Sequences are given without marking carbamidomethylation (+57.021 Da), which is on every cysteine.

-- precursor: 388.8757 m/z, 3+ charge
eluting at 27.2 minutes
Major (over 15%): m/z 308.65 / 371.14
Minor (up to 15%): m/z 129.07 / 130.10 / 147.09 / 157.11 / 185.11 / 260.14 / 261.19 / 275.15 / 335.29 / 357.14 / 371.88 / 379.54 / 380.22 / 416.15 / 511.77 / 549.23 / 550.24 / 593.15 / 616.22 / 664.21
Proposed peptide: AHGIAVPENTR (probable)
Chemical formula: C49H81N17O16
Explained intensity: 21%
Bonds covered: 2 of 10
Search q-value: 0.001
Stretches of unproven order: A1-V6, E8-R11
Labelled peaks: y4++ at 260.14, y5+ at 616.22, y5++ at 308.65, b6+ at 549.23, b6++ at 275.15, b6+ isotope at 550.24

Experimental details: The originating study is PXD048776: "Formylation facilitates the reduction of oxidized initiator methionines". The sample is from Escherichia coli. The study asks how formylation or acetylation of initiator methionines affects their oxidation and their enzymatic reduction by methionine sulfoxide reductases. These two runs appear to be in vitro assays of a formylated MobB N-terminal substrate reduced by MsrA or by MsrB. Conditions of this sample: method: C18 nanoLC, Orbitrap Fusion Lumos, positive mode, DDA CID. The digest was prepared with trypsin. Frag. method: CID. MS2 resolution: low (0.5 m/z tolerance).